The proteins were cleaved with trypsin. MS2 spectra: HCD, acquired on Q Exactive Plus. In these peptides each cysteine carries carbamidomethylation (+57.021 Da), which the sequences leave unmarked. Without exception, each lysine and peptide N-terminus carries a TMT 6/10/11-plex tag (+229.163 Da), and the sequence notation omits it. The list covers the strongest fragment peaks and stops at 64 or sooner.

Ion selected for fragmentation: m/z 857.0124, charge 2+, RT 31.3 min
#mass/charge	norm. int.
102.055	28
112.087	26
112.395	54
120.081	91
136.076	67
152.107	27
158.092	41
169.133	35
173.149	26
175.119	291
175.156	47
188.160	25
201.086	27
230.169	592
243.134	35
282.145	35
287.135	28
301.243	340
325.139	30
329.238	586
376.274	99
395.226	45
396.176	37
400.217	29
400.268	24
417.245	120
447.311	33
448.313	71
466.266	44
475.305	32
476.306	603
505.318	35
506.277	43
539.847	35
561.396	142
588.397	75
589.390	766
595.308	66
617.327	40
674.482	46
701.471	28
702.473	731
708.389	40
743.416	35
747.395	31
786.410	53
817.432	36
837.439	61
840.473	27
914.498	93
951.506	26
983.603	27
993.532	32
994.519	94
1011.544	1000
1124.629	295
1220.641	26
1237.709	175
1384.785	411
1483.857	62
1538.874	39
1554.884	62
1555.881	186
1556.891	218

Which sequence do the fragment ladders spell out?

The neutral mass of the precursor (m/z 857.0124, 2+) is 1712.010 Da.

From a start of water plus a proton (19.018), the y ions read from the C-terminal end:
y1 175.119: +156.101 = R
y3 417.245: +242.126 = a gap that fits E + L/I (order open)
y5 617.327: +200.082 = a gap that fits A + E (order open)
y7 817.432: +200.105 = a gap that fits L/I + S, or T + V (order open)
y8 914.498: +97.066 = P
y9 1011.544: +97.046 = P
y10 1124.629: +113.085 = L/I
y11 1237.709: +113.080 = L/I
y12 1384.785: +147.076 = F
Delta (MH+ - last y): 328.23 = V with the terminal +229.16

b series, read from the N-terminus, starting from a proton (1.007):
b1 329.238: +328.231 = V with the terminal +229.16
b2 476.306: +147.068 = F
b3 589.390: +113.084 = L/I
b4 702.473: +113.083 = L/I
b(n) 983.603: +281.130 = an unassigned stretch

From b 983.603, y 817.432 and the neutral mass: 87.01 = S
From b 983.603, y 617.327 and the neutral mass: 113.09 = L/I

Combined: VFLLPPSL[200.082 Da][242.126 Da]R. These steps give only the mass of each gap. Mass does not tell L from I, so L stands for either.

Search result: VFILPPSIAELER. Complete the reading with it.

AE weighs 200.080, for the gap of 200.082.
LE weighs 242.127, for the gap of 242.126.
The peptide's calculated mass is 1712.008 Da.

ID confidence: 99%
Peaks accounted for: immonium E 102.06; immonium R-NH3 112.09; immonium F 120.08; y1-NH3 158.09; y1 175.12; int AE 201.09; intact tag 230.17; int EL 243.13; int PPS 282.15; y2-NH3 287.14; a1 301.24; b1 329.24; int LPPS 395.23; y3-NH3 400.22; y3 417.25; a2 448.31; int PPSIA 466.27; b2 476.31; y9 2+ 506.28; a3 561.40; b3 589.39; int PPSIAE 595.31; y5 617.33; a4 674.48; b4 702.47; y7 817.43; y8 914.50; b7 983.60; y9-H2O 993.53; y9-NH3 994.52; y9 1011.54; y10 1124.63; y11 1237.71; y12 1384.79